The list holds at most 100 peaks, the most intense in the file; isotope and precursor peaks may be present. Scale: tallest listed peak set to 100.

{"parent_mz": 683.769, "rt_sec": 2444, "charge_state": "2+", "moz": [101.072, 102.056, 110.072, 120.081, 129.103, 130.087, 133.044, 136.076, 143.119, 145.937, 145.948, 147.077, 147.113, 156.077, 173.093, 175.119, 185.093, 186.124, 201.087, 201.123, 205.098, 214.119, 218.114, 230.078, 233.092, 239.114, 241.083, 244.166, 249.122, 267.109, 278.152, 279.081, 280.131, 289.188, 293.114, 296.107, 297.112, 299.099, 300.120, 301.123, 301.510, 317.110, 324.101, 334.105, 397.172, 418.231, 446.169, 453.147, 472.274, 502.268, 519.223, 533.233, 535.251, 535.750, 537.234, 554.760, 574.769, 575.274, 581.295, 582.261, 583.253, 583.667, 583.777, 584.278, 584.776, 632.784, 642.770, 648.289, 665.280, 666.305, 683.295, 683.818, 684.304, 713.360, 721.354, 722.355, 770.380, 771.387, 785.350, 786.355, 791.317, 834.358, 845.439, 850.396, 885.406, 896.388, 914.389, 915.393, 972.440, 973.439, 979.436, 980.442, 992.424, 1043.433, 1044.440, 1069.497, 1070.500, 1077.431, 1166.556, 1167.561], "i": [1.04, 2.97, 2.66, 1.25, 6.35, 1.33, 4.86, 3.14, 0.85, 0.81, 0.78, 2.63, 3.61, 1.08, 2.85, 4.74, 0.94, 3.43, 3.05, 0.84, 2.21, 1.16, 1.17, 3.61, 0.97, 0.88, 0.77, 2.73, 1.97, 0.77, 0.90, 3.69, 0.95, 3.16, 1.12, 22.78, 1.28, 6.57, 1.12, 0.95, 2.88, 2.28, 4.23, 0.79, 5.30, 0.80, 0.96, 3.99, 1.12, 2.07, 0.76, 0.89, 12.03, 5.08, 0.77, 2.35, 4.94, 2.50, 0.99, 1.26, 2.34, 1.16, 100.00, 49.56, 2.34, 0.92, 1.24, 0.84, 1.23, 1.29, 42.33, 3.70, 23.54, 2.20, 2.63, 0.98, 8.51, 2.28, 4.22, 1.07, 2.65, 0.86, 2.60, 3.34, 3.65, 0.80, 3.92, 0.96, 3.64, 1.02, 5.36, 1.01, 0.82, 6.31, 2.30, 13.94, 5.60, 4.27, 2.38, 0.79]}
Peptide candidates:
1) C[+57.0215]YEEGM[+15.9949]YEAAK [99%]
Backbone bonds with an ion: 7 of 10
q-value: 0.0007
Order not fixed by the main ion series: C1-Y2, G5-M6
Fragment ions: 102.056 -> immonium E | 129.103 -> y1-H2O | 130.087 -> y1-NH3 | 133.044 -> a1 | 136.076 -> immonium Y | 147.113 -> y1 | 201.123 -> y2-NH3 | 289.188 -> y3 | 296.107 -> a2 | 297.112 -> a2 iso1 | 324.101 -> b2 | 418.231 -> y4 | 453.147 -> b3 | 581.295 -> y5 | 721.354 -> y7-CH4SO | 722.355 -> y7-CH4SO iso1 | 785.350 -> y7 | 786.355 -> y7 iso1 | 850.396 -> y8-CH4SO | 896.388 -> y8-H2O | 914.389 -> y8 | 915.393 -> y8 iso1 | 979.436 -> y9-CH4SO | 980.442 -> y9-CH4SO iso1 | 1043.433 -> y9 | 1044.440 -> y9 iso1

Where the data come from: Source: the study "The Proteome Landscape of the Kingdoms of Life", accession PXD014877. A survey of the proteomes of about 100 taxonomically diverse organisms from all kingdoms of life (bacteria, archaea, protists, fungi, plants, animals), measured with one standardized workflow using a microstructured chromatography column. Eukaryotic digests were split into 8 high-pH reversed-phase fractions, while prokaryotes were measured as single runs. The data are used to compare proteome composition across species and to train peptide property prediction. enzyme=trypsin. Measured on Q Exactive (HCD).